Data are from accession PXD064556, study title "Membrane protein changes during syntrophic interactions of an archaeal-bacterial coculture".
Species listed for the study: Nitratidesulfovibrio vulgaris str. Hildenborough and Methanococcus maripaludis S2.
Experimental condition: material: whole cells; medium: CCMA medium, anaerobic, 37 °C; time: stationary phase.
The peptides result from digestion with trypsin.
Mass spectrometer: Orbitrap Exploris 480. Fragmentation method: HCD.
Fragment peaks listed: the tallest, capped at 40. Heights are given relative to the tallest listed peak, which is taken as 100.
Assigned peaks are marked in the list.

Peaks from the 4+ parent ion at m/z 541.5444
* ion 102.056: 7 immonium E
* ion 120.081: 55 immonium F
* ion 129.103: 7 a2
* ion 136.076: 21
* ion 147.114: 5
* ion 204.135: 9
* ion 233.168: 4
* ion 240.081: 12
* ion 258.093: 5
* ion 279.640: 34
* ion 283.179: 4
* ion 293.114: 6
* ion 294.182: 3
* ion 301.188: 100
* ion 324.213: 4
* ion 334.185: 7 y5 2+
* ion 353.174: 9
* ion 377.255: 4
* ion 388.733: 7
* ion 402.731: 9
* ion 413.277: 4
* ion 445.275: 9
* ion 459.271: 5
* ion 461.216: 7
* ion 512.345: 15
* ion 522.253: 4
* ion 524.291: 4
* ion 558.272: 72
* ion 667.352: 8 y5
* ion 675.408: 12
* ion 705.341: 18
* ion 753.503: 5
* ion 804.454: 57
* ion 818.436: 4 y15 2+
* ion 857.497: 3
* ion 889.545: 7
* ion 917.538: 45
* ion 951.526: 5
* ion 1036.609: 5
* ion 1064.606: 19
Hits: {"GVDKKLEDGIEIAGAPTFFR": "toss-up"}
Observed mass: 2162.148 Da